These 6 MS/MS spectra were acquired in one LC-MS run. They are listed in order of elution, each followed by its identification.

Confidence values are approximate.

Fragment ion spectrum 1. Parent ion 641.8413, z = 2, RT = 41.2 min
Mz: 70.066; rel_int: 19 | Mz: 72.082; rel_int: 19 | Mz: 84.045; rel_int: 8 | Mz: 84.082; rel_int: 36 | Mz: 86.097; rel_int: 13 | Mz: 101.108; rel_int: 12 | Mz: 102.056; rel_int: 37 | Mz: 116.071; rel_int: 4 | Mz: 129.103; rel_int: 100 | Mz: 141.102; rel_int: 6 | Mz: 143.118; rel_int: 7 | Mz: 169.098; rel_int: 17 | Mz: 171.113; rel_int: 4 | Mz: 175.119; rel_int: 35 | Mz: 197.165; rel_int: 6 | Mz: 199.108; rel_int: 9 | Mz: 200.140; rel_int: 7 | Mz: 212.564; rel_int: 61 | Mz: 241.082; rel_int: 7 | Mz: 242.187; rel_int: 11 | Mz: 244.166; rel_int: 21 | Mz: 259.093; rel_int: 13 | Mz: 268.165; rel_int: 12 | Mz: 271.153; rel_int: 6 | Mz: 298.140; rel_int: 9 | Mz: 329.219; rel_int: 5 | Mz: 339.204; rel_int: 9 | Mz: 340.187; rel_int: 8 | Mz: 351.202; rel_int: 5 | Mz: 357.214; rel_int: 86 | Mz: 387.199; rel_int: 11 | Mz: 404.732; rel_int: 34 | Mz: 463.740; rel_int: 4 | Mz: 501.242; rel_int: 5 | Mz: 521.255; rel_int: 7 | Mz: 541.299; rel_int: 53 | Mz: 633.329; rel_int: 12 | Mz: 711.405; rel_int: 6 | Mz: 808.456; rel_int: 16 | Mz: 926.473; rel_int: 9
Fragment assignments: 175.119: y1, 387.199: y3, 501.242: y4, 926.473: y8, 463.740: y8(2+), 521.255: y9(2+), 242.187: b2, 357.214: b3, 541.299: b5, 271.153: b5(2+), 339.204: b3-H2O, 340.187: b3-NH3, 101.108: a1, 329.219: a3, 633.329: precursor-NH3(2+), 70.066: imm(P), 84.045: imm(Q-NH3), 84.082: imm(K-NH3), 86.097: imm(L/I)
Putative peptide: KIDPSQLNPDR (confident, 99%)
Error: +0.3 ppm
Species: Cryptococcus neoformans

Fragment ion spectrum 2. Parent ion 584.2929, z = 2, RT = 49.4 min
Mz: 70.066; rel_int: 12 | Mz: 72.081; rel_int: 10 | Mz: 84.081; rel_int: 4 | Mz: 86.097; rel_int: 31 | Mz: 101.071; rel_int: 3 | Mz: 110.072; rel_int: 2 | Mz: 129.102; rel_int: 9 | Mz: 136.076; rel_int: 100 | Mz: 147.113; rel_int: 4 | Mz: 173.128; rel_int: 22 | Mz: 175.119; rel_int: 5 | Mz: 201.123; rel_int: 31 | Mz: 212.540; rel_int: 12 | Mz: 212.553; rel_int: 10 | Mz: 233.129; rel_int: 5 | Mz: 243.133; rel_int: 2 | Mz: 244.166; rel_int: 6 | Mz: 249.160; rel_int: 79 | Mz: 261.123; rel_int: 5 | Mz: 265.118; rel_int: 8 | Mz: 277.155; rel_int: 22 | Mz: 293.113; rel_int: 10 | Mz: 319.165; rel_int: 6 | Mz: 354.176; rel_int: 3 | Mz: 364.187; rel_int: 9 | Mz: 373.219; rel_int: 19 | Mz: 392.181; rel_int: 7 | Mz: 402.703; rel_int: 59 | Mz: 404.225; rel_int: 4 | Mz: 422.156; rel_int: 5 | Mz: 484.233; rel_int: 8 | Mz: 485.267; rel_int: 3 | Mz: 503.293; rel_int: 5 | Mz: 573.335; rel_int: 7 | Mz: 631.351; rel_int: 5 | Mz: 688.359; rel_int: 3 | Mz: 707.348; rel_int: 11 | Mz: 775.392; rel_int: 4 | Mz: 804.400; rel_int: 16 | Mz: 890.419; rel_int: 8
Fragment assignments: 175.119: y1, 707.348: y6, 354.176: y6(2+), 804.400: y7, 402.703: y7(2+), 484.233: y8(2+), 201.123: b2, 364.187: b3, 173.128: a2, 233.129: internal YP-CO, 249.160: internal LY-CO, 261.123: internal YP, 277.155: internal LY, 70.066: imm(P), 86.097: imm(L/I), 136.076: imm(Y)
Putative peptide: SLYPPNSAYR (probable, 90%)
Error: -0.7 ppm
Species: Cryptococcus neoformans

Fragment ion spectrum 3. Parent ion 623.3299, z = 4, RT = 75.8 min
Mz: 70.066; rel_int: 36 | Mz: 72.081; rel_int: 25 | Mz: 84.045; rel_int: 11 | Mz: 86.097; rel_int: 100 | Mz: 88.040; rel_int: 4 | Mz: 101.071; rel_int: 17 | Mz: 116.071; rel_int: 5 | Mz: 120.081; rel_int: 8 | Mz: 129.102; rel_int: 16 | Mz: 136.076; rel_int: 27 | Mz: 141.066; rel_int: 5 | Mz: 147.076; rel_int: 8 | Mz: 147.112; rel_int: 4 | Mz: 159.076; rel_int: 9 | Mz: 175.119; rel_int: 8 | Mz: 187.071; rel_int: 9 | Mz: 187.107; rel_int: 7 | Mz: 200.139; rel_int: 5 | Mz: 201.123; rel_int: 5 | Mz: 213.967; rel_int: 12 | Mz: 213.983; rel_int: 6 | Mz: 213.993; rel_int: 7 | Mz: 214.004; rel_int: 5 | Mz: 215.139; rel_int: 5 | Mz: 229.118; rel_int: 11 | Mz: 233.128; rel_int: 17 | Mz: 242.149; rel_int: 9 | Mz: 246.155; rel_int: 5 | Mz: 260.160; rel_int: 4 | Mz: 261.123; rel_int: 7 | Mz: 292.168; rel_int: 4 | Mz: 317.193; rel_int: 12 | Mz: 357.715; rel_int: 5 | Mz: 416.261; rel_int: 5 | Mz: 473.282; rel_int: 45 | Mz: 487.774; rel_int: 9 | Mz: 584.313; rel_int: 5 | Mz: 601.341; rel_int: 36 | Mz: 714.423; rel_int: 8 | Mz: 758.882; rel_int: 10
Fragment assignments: 175.119: y1, 246.155: y2, 317.193: y3, 416.261: y4, 473.282: y5, 601.341: y6, 714.423: y7, 357.715: y7(2+), 487.774: y9(2+), 200.139: b2, 242.149: b7(3+), 758.882: b14(2+), 584.313: y6-NH3, 159.076: internal EG-CO, 187.071: internal EG, 201.123: internal LD-CO, 229.118: internal LD, 233.128: internal PY-CO, 261.123: internal PY, 70.066: imm(P), 72.081: imm(V), 84.045: imm(E-H2O), 86.097: imm(L/I), 88.040: imm(D), 101.071: imm(Q), 136.076: imm(Y)
Putative peptide: AKEGKPLYGESQLDPYLQGVAAR (probable, 90%)
Error: -0.4 ppm
Species: Cryptococcus neoformans

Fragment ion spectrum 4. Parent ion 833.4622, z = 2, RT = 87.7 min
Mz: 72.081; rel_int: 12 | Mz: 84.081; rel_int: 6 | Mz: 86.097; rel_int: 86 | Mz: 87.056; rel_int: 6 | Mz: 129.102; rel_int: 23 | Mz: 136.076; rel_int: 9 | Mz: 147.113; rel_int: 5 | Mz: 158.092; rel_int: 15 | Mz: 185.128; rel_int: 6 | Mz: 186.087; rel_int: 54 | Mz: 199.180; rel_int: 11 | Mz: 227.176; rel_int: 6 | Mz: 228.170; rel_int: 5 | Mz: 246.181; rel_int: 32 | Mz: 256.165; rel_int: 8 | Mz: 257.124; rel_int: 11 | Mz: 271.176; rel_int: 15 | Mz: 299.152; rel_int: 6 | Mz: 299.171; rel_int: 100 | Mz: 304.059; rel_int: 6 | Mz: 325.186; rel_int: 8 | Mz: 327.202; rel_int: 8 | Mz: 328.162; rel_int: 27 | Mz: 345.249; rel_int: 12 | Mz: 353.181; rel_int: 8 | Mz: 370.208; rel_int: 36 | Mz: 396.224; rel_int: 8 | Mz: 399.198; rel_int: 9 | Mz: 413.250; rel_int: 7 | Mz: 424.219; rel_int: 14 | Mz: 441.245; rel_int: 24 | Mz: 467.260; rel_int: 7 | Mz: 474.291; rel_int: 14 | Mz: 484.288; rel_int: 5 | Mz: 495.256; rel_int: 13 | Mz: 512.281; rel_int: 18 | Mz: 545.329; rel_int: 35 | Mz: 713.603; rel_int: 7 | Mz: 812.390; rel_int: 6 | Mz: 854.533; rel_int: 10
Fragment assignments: 246.181: y2, 345.249: y3, 474.291: y4, 545.329: y5, 854.533: y8, 186.087: b2, 299.171: b3, 370.208: b4, 441.245: b5, 512.281: b6, 812.390: b9, 228.170: y2-H2O, 353.181: b4-NH3, 424.219: b5-NH3, 495.256: b6-NH3, 87.056: a1, 158.092: a2, 271.176: a3, 413.250: a5, 484.288: a6, 185.128: internal AI, 256.165: internal AIA, 257.124: internal AAN, 327.202: internal AIAA, 328.162: internal AAAN, 72.081: imm(V), 84.081: imm(K-NH3), 86.097: imm(L/I)
Putative peptide: NAIAAANGEPLVAEVKV (confident, 99%)
Error: +0.1 ppm
Species: Cryptococcus neoformans

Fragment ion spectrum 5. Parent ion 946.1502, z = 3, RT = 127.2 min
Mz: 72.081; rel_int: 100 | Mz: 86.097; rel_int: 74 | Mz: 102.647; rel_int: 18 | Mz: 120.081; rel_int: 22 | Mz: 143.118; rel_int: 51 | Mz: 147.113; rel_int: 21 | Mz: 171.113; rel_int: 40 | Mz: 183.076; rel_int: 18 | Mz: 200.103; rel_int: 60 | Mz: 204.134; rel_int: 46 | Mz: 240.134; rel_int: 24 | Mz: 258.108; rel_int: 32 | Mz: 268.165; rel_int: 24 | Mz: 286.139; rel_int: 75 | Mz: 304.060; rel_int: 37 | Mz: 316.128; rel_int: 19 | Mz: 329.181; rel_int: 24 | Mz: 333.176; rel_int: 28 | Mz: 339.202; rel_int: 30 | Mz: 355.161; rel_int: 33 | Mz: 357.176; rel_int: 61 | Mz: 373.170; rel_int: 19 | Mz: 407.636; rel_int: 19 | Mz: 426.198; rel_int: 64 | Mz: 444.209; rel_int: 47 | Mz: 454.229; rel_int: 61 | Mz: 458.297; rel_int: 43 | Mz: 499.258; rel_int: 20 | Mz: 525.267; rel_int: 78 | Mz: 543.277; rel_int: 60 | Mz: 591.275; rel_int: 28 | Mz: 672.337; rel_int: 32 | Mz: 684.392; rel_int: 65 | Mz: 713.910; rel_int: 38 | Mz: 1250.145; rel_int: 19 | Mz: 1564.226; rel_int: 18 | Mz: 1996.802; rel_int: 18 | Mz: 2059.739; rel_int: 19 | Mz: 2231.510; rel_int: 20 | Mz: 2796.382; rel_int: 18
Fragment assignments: 147.113: y1, 333.176: y3, 171.113: b2, 286.139: b3, 357.176: b4, 444.209: b5, 543.277: b6, 426.198: b5-H2O, 525.267: b6-H2O, 672.337: b7-H2O, 143.118: a2, 329.181: a4, 258.108: internal ADA, 373.170: internal DASV, 72.081: imm(V), 86.097: imm(L/I), 120.081: imm(F)
Putative peptide: VADASVFPLIPDC[Carbamidomethyl]RIQNVVYM[Oxidation]VGEK (probable, 90%)
Error: -0.4 ppm
Species: Cryptococcus neoformans

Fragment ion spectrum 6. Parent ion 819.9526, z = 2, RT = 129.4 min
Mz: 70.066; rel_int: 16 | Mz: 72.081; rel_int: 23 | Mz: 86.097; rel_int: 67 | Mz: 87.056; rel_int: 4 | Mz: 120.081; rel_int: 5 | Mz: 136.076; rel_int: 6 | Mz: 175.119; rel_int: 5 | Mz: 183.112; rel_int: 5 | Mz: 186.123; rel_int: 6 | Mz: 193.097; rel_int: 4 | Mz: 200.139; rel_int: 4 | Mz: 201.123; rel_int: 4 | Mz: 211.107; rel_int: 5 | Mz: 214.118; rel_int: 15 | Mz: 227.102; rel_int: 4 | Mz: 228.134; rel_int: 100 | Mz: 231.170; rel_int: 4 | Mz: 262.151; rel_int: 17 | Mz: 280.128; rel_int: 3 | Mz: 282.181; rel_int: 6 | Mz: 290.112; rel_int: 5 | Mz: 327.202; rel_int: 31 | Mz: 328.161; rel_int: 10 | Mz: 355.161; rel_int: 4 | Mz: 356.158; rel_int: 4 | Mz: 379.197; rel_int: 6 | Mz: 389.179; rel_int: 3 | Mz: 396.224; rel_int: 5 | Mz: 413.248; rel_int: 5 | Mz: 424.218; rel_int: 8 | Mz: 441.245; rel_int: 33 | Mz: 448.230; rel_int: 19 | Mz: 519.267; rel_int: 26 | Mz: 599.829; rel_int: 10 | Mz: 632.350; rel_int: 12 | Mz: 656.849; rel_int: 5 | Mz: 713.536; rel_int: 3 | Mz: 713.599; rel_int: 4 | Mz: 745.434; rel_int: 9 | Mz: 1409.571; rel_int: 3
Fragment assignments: 175.119: y1, 262.151: y2, 448.230: y3, 519.267: y4, 632.350: y5, 745.434: y6, 599.829: y10(2+), 656.849: y11(2+), 228.134: b2, 327.202: b3, 441.245: b4, 211.107: b2-NH3, 424.218: b4-NH3, 200.139: a2, 413.248: a4, 186.123: internal NV-CO, 214.118: internal NV, 227.102: internal PE, 328.161: internal NVN, 355.161: internal PEQ, 70.066: imm(P), 72.081: imm(V), 86.097: imm(L/I), 87.056: imm(N)
Putative peptide: LNVNPEQVLLAWSR (confident, 99%)
Error: +1.0 ppm
Species: Cryptococcus neoformans

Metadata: Organism of origin: Cryptococcus neoformans VNI. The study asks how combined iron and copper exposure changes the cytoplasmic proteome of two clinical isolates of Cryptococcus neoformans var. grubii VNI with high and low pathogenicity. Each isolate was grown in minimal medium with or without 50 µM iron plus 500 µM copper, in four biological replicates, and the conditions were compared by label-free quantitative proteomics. The sample: strain: clinical isolate 2807 (VNI); material: cytoplasmic protein extract of yeast cells; medium: minimal medium. Digestion enzyme: trypsin. Instrument = Q Exactive HF.